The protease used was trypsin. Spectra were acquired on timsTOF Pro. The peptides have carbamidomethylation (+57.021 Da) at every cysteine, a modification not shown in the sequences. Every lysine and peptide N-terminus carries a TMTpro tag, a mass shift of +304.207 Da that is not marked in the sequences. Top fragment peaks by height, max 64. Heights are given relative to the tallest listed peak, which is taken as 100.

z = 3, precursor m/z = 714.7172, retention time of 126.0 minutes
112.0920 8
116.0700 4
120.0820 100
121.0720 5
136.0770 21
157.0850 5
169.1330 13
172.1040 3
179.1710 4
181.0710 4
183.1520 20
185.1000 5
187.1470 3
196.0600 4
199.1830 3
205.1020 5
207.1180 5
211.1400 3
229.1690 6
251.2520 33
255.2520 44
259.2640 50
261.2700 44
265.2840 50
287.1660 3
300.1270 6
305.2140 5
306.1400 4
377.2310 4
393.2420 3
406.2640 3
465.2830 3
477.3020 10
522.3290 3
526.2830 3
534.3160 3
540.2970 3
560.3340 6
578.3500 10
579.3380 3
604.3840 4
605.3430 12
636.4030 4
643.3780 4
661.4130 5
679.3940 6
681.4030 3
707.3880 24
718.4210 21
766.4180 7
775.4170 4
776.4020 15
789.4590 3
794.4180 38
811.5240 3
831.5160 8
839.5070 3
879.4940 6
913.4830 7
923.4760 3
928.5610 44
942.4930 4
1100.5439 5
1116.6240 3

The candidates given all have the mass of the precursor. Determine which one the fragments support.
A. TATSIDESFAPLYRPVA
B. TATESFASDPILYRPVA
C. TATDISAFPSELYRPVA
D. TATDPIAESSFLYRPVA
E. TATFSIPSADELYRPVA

TATESFASDPILYRPVA, candidate B.

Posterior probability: 99%
What each peak is: [(120.0820, "imm(F)"), (928.5610, "y8"), (794.4180, "b5"), (707.3880, "b4"), (718.4210, "y6"), (136.0770, "imm(Y)"), (776.4020, "b5-H2O"), (605.3430, "y5"), (477.3020, "b2"), (578.3500, "b3"), (831.5160, "y7"), (679.3940, "a4"), (560.3340, "b3-H2O"), (305.2140, "intact tag"), (923.4760, "b6-H2O"), (406.2640, "b1")]